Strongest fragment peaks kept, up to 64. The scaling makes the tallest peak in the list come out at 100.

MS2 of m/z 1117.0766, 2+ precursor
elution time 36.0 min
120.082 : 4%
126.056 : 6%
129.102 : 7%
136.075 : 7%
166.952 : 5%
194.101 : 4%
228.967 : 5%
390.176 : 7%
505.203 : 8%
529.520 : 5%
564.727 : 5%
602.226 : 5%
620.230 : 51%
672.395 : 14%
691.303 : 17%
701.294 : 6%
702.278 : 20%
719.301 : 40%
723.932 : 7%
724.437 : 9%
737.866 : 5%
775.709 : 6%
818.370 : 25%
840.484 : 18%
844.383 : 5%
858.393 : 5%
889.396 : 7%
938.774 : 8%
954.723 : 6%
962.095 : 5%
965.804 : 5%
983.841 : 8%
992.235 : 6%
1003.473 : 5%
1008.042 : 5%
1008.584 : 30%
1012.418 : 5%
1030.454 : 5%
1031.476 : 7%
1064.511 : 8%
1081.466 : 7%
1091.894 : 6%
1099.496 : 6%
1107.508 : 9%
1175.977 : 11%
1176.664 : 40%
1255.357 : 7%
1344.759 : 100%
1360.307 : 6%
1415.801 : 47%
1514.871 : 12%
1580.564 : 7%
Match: [Carbamidomethyl]-FGQDDVVAPAPAPAPAPVVETK
Confidence: 0.30
Lower-ranked matches: other, probability 0.70
Measured neutral mass: 2232.139 Da
Peak annotations: {"F immonium": 120.082, "y1-H2O": 129.102, "b3": 390.176, "b4": 505.203, "b5-H2O": 602.226, "b5": 620.230, "y6": 672.395, "a6": 691.303, "b6-H2O": 701.294, "b6-NH3": 702.278, "b6": 719.301, "b7": 818.370, "y8": 840.484, "b8": 889.396, "y10": 1008.584, "y12": 1176.664, "y14": 1344.759, "y15": 1415.801, "y16": 1514.871}

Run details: Proteolytic enzyme: trypsin. Fragmentation by HCD; spectra measured on LTQ Orbitrap Elite.